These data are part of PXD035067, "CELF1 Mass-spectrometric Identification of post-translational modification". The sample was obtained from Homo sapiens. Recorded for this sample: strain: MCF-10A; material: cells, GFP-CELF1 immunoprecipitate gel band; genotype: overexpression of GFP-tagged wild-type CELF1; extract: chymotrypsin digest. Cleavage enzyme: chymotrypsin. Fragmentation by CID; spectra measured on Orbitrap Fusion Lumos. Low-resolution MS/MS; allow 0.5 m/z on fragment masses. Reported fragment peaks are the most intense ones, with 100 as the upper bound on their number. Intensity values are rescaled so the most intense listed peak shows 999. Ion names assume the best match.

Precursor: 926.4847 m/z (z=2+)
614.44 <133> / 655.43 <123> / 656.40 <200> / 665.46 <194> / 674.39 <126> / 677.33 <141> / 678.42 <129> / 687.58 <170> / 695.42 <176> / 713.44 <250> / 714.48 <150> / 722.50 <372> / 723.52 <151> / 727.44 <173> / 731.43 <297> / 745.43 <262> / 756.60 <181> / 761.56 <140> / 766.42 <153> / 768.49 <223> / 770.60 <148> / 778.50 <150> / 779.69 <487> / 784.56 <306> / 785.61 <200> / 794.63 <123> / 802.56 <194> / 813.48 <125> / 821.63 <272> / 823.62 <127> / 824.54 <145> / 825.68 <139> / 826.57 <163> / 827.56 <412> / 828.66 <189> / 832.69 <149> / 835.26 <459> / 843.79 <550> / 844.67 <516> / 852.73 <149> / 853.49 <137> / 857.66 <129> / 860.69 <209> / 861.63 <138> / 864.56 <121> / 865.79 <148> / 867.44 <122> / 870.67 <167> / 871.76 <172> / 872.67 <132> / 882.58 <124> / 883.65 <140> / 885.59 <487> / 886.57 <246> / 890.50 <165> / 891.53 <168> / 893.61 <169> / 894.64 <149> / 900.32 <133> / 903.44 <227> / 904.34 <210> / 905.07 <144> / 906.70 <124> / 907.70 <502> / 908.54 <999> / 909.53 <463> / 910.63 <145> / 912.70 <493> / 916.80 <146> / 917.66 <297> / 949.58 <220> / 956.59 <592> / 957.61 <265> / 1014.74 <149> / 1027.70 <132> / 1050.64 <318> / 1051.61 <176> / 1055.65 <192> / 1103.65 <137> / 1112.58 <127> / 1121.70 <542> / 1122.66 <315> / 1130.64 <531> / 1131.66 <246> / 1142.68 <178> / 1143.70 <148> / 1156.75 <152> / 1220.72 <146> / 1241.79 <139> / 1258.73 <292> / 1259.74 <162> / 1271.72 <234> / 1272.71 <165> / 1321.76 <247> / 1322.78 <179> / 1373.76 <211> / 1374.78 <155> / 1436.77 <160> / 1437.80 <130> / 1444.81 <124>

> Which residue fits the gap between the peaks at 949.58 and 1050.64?
Peak-to-peak difference 101.06; matches threonine (T), residue mass 101.05.

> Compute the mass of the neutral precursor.
1850.955 Da, calculated as (m/z − 1.00728) × 2.

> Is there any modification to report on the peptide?
None to report.

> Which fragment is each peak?
722.50 y6, 821.63 y7 +V, 949.58 y8 +K, 1050.64 y9 +T, 1121.70 y10 +A, 1220.72 y11 +V, 1321.76 y12 +T, 1436.77 y13 +D, 832.69 y15++ +QV, 731.43 b7, 903.44 b9 +AT, 1130.64 b11 +KV, 1258.73 b12 +K, 1373.76 b13 +D, 1444.81 b14 +A, 779.69 b15++ +L, 1103.65 y10-H2O, 713.44 b7-H2O, 917.66 parent-H2O++, 723.52 y6 M+1, 1051.61 y9 M+1, 1122.66 y10 M+1, 1131.66 b11 M+1, 1259.74 b12 M+1, 1322.78 y12 M+1, 1374.78 b13 M+1, 1437.80 y13 M+1

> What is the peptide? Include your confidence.
  STQVDTVATKVKDALEF, very high

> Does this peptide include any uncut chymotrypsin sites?
Uncut after L15; total 1.

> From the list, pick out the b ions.
b7, b9, b11, b12, b13, b14 and b15.